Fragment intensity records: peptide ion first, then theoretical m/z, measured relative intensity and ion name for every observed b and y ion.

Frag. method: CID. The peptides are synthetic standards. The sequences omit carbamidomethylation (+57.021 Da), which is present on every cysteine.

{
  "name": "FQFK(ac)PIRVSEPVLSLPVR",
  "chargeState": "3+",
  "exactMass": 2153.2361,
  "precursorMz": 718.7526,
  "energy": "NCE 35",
  "mz": [242.6657,276.1343,345.6841,371.2401,423.2027,440.7844,480.2767,484.3242,505.3057,529.8109,548.8217,571.3562,573.3269,593.3082,598.3559,637.8482,676.4064,684.4403,686.3746,690.3610,732.9485,735.9088,781.4749,783.5087,792.4509,803.4450,835.9669,866.5276,880.5615,892.5089,940.0618,941.0353,959.5461,990.5695,1004.0911,1009.6041,1096.6361,1145.6466,1195.7045,1274.6892],
  "i": [500,1000,200,1000,500,2000,200,600,200,500,300,2700,600,1000,200,3201,1500,2600,1500,1899,200,800,4199,1400,1700,400,600,1899,4099,600,10000,600,300,500,300,700,400,200,200,2400],
  "annotation": ["y4 2+","b2","b5 2+","y3","b3","y8 2+","b7 2+","y4","y9 2+","b8 2+","y10 2+","y5","b9 2+","b4","y11 2+","b10 2+","y12 2+","y6","b11 2+","b5","y13 2+","b12 2+","y14 2+","y7","b13 2+","b6","b14 2+","y15 2+","y8","b15 2+","y16 2+","b16 2+","b7","b17 2+","y17 2+","y9","y10","b9","y11","b10"]
}

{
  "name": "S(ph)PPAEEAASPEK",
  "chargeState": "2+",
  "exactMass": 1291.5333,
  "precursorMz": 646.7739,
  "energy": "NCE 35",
  "mz": [265.0584,276.1554,362.1112,373.2082,433.1483,460.2402,514.7484,531.2773,562.1909,563.2748,602.3144,691.2335,731.3570,762.2706,833.3077,860.3996,920.3397,931.4367,1028.4895,1146.4351],
  "i": [700,200,200,6299,300,10000,5298,2000,600,1801,2500,500,2800,200,300,1899,1100,3601,1700,500],
  "annotation": ["b2","y2","b3","y3","b4","y4","y10 2+","y5","b5","y11 2+","y6","b6","y7","b7","b8","y8","b9","y9","y10","b11"]
}

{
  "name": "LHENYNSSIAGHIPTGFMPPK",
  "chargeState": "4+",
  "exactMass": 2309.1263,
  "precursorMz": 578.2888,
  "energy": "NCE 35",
  "mz": [341.2183,375.5356,386.1747,429.6907,437.7282,455.9164,473.2067,479.5688,484.9271,494.2358,511.9197,513.9378,529.7487,545.6022,551.9521,565.2673,591.3104,619.3272,626.8290,657.2991,683.3710,718.8495,726.8870,770.4030,771.3420,858.3741,874.4492,919.9446,945.4061],
  "i": [667,333,1000,1333,2000,1000,1666,1000,667,333,1333,333,2666,333,333,10000,2666,1000,9331,667,4666,1000,2666,1666,1000,667,667,667,667],
  "annotation": ["y3","y10 3+","b6 2+","b7 2+","y8 2+","y13 3+","b8 2+","b13 3+","y14 3+","b4","b14 3+","y15 3+","b9 2+","b15 3+","y16 3+","b10 2+","y11 2+","y5","y12 2+","b5","y13 2+","b13 2+","y14 2+","y15 2+","b6","b7","y8","b17 2+","b8"]
}

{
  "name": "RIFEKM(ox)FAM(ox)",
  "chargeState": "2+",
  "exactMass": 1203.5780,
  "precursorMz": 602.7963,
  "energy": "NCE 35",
  "mz": [384.1588,417.2609,520.2733,546.3035,674.3984,821.4338,968.5023,1039.5393],
  "i": [2000,3999,10000,7998,6001,3999,2000,3999],
  "annotation": ["y3","b3","b8 2+","b4","b5","b6","b7","b8"]
}

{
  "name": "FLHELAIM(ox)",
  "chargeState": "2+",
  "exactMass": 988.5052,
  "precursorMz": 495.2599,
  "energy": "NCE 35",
  "mz": [166.0532,261.1598,279.1373,350.1744,365.1836,398.2187,412.7369,463.2585,527.2612,592.3011,640.3453,711.3824,729.3600,824.4665],
  "i": [3999,200,3201,1000,100,500,100,1801,400,300,1801,4800,400,10000],
  "annotation": ["y1","b2","y2","y3","y6 2+","b3","b7 2+","y4","b4","y5","b5","b6","y6","b7"]
}

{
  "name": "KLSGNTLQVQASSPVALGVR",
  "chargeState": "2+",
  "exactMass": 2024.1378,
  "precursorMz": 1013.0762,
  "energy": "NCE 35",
  "mz": [331.2088,444.2929,500.2827,515.3300,535.3036,601.3304,614.3984,656.3726,706.3806,711.4512,712.9146,714.4145,763.4385,791.4334,798.4832,820.4600,842.4730,847.9754,848.9706,876.4861,885.5153,892.4867,926.0204,941.5414,949.0287,956.5524,1069.6000,1084.6110,1140.6372,1183.6793,1227.6692,1311.7379,1314.7012,1411.7540,1424.8220,1510.8224,1525.8696,1581.8595,1639.9126,1694.9436,1696.9341,1751.9650,1783.9661,1851.0334,1897.0502],
  "i": [700,800,200,1801,100,600,400,200,200,4800,1801,1801,100,300,3501,100,1500,200,200,200,6699,400,600,3701,1700,7900,1700,10000,1600,7900,1100,6499,1500,100,2100,800,1200,700,800,1400,800,200,400,400,300],
  "annotation": ["y3","y4","b5","y5","b10 2+","b6","y6","y13 2+","b14 2+","y7","y14 2+","b7","y15 2+","b16 2+","y8","y16 2+","b8","b17 2+","y17 2+","b18 2+","y9","y18 2+","b19 2+","b9","y19 2+","y10","b10","y11","b11","y12","b12","y13","b13","b14","y14","b15","y15","b16","y16","b17","y17","b18","y18","b19","y19"]
}

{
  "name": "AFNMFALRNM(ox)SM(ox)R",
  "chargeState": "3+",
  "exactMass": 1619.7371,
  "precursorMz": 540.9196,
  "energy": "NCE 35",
  "mz": [175.1190,219.1128,333.1557,409.1864,413.6866,464.1962,470.2286,476.2471,505.7471,579.2814,606.7863,611.2646,644.8016,670.2647,682.3018,701.8231,775.3572,795.3858],
  "i": [200,700,500,200,3101,400,900,400,1899,2400,100,300,2100,700,200,10000,200,100],
  "annotation": ["y1","b2","b3","y3","y6 2+","b4","y7 2+","b8 2+","y8 2+","y9 2+","b10 2+","b5","y10 2+","y5","b6","y11 2+","y12 2+","b7"]
}

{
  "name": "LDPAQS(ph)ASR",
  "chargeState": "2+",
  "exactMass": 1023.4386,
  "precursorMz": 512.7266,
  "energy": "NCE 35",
  "mz": [229.1183,350.1447,397.2082,398.6711,456.1846,500.1865,525.2667,699.2822,796.3349],
  "i": [400,2300,100,10000,300,300,100,100,1000],
  "annotation": ["b2","y6 2+","b4","y7 2+","y8 2+","y4","b5","y6","y7"]
}

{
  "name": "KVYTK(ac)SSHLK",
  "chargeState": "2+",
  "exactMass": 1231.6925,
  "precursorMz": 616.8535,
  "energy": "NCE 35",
  "mz": [228.1707,260.1969,391.2340,397.2558,421.7402,484.2878,487.2587,492.2816,503.2718,543.8007,552.8060,571.3198,662.3872,741.4254,749.4192,836.4512,842.4730,973.5101,1005.5364,1086.5942,1104.6047],
  "i": [600,800,600,500,300,700,2900,400,2000,3401,6401,2300,900,1700,500,500,3999,2300,10000,2300,3999],
  "annotation": ["b2","y2","b3","y3","y7 2+","y4","b8 2+","b4","y8 2+","b9 2+","y9 2+","y5","b5","y6","b6","b7","y7","b8","y8","b9","y9"]
}